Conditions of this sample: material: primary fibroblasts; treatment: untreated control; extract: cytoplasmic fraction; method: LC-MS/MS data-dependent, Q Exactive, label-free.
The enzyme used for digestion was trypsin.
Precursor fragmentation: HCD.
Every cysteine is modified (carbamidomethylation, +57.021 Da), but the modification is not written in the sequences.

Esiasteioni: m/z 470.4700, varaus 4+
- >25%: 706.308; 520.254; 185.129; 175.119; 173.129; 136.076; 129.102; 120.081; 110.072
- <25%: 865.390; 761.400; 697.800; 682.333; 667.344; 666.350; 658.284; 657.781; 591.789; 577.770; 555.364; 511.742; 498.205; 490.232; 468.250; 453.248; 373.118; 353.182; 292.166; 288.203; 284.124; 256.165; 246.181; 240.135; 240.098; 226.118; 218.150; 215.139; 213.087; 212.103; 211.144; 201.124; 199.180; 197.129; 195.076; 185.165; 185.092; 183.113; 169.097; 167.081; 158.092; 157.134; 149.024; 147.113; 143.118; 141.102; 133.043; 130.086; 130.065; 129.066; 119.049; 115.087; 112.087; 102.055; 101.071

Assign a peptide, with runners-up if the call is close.
LAAPDPCDPQRWCHR
Certainty: confident, 99%
Competing matches: nothing close

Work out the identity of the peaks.
101.071  imm(Q)
110.072  imm(H)
112.087  imm(R-NH3)
133.043  imm(C(cam))
157.134  a2
158.092  y1-NH3
175.119  y1
185.129  b2
240.135  internal AAP
256.165  b3
284.124  internal APD
373.118  internal DPC
468.250  b5
511.742  y7-NH3++
520.254  y7++
577.770  y8++
657.781  y9++
658.284  y4
697.800  y10-NH3++
706.308  y10++
865.390  internal PQRWCH

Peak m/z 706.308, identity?
m/z 706.308 is due to y10++, that is, the last 10 residues (PCDPQRWCHR), charge 2+.

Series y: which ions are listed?
y1, y4, y7, y8, y9 and y10.